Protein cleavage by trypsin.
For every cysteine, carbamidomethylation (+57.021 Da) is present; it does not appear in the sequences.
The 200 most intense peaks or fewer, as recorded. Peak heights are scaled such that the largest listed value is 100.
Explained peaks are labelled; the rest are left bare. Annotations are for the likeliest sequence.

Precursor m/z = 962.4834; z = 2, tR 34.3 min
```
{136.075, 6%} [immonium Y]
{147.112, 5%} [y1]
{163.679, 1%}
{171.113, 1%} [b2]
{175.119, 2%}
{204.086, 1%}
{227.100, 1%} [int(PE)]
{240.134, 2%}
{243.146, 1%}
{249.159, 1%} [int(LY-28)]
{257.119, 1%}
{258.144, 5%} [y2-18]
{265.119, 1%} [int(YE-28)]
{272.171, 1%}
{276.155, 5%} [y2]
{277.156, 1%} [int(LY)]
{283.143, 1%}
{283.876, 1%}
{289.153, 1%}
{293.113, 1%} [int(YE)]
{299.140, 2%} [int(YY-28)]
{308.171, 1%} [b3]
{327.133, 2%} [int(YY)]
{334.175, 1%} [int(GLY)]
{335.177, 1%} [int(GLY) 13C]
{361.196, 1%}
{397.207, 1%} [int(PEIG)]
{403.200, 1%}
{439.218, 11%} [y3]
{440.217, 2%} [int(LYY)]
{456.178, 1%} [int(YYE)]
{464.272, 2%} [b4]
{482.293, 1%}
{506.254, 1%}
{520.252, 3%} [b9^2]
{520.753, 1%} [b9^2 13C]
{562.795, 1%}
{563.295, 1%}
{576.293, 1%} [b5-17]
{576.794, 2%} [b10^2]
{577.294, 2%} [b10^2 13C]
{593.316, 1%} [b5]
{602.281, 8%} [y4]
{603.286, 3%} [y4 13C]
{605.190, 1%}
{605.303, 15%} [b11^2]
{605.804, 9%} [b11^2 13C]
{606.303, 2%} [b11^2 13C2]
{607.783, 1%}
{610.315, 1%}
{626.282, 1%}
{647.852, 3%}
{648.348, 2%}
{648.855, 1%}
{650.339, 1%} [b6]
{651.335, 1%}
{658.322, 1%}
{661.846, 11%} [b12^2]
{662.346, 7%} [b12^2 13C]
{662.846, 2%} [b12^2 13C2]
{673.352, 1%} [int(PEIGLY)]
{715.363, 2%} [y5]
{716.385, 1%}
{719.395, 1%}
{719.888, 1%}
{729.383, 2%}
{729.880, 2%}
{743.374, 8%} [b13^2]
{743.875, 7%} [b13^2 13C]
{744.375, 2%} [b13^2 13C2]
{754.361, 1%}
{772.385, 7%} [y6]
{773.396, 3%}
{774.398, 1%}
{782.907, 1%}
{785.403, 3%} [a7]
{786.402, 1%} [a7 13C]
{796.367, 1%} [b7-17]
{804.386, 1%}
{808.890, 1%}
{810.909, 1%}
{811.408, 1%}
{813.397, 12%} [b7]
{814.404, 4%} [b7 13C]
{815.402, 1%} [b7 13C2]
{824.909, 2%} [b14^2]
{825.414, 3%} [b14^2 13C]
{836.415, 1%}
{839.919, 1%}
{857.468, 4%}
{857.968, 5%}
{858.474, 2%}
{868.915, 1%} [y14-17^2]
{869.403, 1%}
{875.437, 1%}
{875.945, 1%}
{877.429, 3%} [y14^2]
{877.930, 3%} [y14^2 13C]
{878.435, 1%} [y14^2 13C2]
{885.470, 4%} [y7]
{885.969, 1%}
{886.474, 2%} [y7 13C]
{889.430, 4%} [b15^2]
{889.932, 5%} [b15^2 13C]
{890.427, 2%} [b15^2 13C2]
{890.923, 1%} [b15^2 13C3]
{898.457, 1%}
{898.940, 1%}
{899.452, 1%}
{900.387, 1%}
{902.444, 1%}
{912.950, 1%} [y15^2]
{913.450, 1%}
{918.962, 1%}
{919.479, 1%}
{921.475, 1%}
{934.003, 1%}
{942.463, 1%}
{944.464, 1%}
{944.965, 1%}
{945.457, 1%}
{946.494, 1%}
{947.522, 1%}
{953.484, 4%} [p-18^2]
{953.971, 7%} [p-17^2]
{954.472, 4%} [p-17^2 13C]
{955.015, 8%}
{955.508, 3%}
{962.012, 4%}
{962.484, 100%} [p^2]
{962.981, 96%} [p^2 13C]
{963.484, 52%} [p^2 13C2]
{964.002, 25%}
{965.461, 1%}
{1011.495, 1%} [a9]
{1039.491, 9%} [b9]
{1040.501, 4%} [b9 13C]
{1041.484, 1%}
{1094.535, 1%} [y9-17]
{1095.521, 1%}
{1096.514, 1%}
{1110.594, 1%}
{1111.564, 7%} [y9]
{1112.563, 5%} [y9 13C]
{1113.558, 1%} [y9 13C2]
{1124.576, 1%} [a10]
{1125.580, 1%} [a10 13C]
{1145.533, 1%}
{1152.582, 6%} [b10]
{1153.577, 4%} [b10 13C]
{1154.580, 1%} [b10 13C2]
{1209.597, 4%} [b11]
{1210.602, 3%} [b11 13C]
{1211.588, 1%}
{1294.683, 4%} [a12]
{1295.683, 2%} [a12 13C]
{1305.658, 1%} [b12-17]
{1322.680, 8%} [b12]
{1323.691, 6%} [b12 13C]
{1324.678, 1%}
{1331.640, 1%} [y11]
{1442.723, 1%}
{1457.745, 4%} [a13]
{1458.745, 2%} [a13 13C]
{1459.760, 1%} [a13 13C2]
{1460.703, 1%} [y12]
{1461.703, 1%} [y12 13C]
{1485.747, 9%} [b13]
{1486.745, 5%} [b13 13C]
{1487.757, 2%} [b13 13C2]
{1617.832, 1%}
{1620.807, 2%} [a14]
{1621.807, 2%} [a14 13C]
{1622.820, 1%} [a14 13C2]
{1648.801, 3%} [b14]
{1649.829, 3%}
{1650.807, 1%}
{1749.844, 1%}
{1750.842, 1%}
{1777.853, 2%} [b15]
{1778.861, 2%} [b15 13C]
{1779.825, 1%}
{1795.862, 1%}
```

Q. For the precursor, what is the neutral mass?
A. Computed: 1922.952 Da. Method: (m/z − 1.00728) × 2.

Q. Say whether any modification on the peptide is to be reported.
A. Nope.

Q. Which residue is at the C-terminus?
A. The residue is lysine (K).

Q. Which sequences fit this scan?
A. VAHREGYPEIGLYYEK, 0.99

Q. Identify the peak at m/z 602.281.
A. Ion y4 is the peak at m/z 602.281: the last 4 residues (YYEK), charge 1+.

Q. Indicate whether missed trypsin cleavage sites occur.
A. It contains 1, located after R4.